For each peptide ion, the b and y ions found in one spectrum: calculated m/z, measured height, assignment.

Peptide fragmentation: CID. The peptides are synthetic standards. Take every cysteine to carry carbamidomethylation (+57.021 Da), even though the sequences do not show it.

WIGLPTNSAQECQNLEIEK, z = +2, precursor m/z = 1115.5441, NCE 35
357.192 -- 65 [b3] / 389.239 -- 63 [y3] / 470.276 -- 73 [b4] / 518.282 -- 93 [y4] / 567.329 -- 22 [b5] /
631.366 -- 41 [y5] / 668.377 -- 21 [b6] / 681.322 -- 9 [y11++] / 745.409 -- 65 [y6] / 782.420 -- 44 [b7] /
832.383 -- 9 [y14++] / 869.452 -- 32 [b8] / 873.468 -- 134 [y7] / 880.910 -- 1000 [y15++] / 937.452 -- 109 [y16++] /
940.489 -- 51 [b9] / 965.962 -- 315 [y17++] / 1022.504 -- 60 [y18++] / 1033.498 -- 156 [y8] / 1068.547 -- 67 [b10] /
1162.541 -- 166 [y9] / 1197.590 -- 52 [b11] / 1290.599 -- 156 [y10] / 1357.620 -- 17 [b12] / 1361.637 -- 93 [y11] /
1448.669 -- 149 [y12] / 1485.679 -- 29 [b13] / 1562.712 -- 59 [y13] / 1599.722 -- 11 [b14] / 1663.759 -- 18 [y14] /
1712.806 -- 39 [b15] / 1760.812 -- 494 [y15] / 1841.849 -- 28 [b16] / 1873.896 -- 5 [y16] / 1930.917 -- 26 [y17] /
1954.933 -- 28 [b17]

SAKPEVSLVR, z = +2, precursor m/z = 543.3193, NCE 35
159.076 -- 1 [b2] / 175.119 -- 11 [y1] / 257.137 -- 2 [b5++] / 274.187 -- 3 [y2] / 287.171 -- 25 [b3] /
287.190 -- 25 [y5++] / 350.187 -- 2 [b7++] / 351.711 -- 1 [y6++] / 384.224 -- 6 [b4] / 387.271 -- 6 [y3] /
400.237 -- 30 [y7++] / 406.729 -- 1 [b8++] / 456.263 -- 12 [b9++] / 464.285 -- 266 [y8++] / 474.303 -- 26 [y4] /
499.803 -- 11 [y9++] / 513.267 -- 13 [b5] / 573.372 -- 34 [y5] / 612.335 -- 13 [b6] / 699.367 -- 3 [b7] /
702.414 -- 21 [y6] / 799.467 -- 1000 [y7] / 812.451 -- 4 [b8] / 911.520 -- 13 [b9] / 927.562 -- 12 [y8] /
998.599 -- 1 [y9]

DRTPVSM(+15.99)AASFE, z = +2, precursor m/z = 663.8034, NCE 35
272.135 -- 50 [b2] / 295.129 -- 713 [y2] / 373.183 -- 81 [b3] / 382.161 -- 285 [y3] / 402.189 -- 9 [b7++] /
437.708 -- 30 [b8++] / 453.198 -- 106 [y4] / 470.236 -- 6 [b4] / 473.227 -- 132 [b9++] / 516.743 -- 427 [b10++] /
524.235 -- 208 [y5] / 569.304 -- 453 [b5] / 590.277 -- 451 [b11++] / 656.336 -- 96 [b6] / 671.271 -- 21 [y6] /
758.303 -- 380 [y7] / 803.372 -- 205 [b7] / 857.371 -- 7 [y8] / 874.409 -- 223 [b8] / 945.446 -- 1000 [b9] /
954.424 -- 121 [y9] / 1032.478 -- 923 [b10] / 1055.471 -- 99 [y10] / 1179.546 -- 151 [b11] / 1211.573 -- 1 [y11]

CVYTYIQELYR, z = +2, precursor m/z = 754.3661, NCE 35
260.106 -- 253 [b2] / 338.182 -- 337 [y2] / 411.229 -- 4 [y6++] / 423.170 -- 288 [b3] / 451.266 -- 175 [y3] /
492.761 -- 5 [y7++] / 524.217 -- 143 [b4] / 543.285 -- 6 [y8++] / 580.309 -- 371 [y4] / 624.817 -- 65 [y9++] /
674.351 -- 3 [y10++] / 687.281 -- 156 [b5] / 708.367 -- 668 [y5] / 800.365 -- 221 [b6] / 821.452 -- 861 [y6] /
928.423 -- 115 [b7] / 984.515 -- 638 [y7] / 1057.466 -- 98 [b8] / 1085.563 -- 697 [y8] / 1170.550 -- 243 [b9] /
1248.626 -- 1000 [y9] / 1333.613 -- 73 [b10] / 1347.694 -- 9 [y10]